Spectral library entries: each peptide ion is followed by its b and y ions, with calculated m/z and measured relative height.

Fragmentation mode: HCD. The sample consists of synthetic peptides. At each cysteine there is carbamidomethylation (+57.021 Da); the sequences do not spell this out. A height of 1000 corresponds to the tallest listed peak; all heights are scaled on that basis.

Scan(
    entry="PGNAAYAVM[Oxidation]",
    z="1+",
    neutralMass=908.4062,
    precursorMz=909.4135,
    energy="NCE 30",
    peakList=[(265.122, 430, "y2"), (269.124, 680, "b3"), (340.162, 1000, "b4"), (411.199, 900, "b5"), (499.222, 200, "y4"), (574.262, 640, "b6"), (645.299, 710, "b7"), (744.367, 530, "b8")]
)

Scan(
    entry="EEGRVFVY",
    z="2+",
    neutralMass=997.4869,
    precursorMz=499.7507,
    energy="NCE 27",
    peakList=[(182.081, 1000, "y1"), (259.092, 40, "b2"), (281.150, 200, "y2"), (359.680, 60, "b6++"), (409.214, 30, "b7++"), (472.215, 30, "b4"), (571.283, 70, "b5"), (718.352, 480, "b6"), (740.409, 270, "y6"), (817.420, 590, "b7"), (869.452, 40, "y7")]
)

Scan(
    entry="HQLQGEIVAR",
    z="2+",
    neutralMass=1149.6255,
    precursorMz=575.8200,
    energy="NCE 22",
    peakList=[(175.119, 60, "y1"), (246.156, 40, "y2"), (266.125, 720, "b2"), (345.224, 50, "y3"), (379.209, 130, "b3"), (453.246, 10, "b8++"), (458.309, 60, "y4"), (507.291, 380, "y9++"), (587.351, 20, "y5"), (644.373, 190, "y6"), (693.331, 50, "b6"), (772.431, 260, "y7"), (806.416, 40, "b7"), (885.515, 1000, "y8"), (905.484, 50, "b8"), (976.521, 20, "b9"), (1013.574, 290, "y9")]
)

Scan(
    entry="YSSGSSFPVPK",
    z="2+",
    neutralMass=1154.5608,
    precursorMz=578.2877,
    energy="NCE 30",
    peakList=[(147.113, 350, "y1"), (244.166, 1000, "y2"), (251.103, 500, "b2"), (343.234, 30, "y3"), (395.156, 20, "b4"), (440.287, 380, "y4"), (587.355, 120, "y5"), (674.387, 160, "y6"), (761.419, 150, "y7"), (818.441, 350, "y8"), (905.473, 960, "y9"), (992.505, 550, "y10")]
)

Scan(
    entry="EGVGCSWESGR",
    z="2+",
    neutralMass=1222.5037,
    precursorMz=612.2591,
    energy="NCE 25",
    peakList=[(175.119, 30, "y1"), (187.071, 260, "b2"), (232.140, 120, "y2"), (286.140, 130, "b3"), (319.172, 410, "y3"), (343.161, 40, "b4"), (441.182, 140, "y7++"), (448.215, 420, "y4"), (469.693, 130, "y8++"), (503.192, 40, "b5"), (519.227, 240, "y9++"), (547.738, 80, "y10++"), (590.224, 20, "b6"), (634.294, 420, "y5"), (721.326, 920, "y6"), (881.357, 310, "y7"), (905.346, 20, "b8"), (938.378, 1000, "y8"), (1037.447, 50, "y9")]
)

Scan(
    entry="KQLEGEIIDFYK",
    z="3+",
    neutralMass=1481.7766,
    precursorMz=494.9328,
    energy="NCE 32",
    peakList=[(147.113, 110, "y1"), (257.161, 20, "b2"), (310.176, 220, "y2"), (343.179, 40, "b6++"), (370.245, 70, "b3"), (399.723, 20, "y6++"), (457.245, 180, "y3"), (499.287, 70, "b4"), (556.309, 100, "b5"), (572.271, 530, "y4"), (685.356, 1000, "y5"), (798.436, 350, "b7")]
)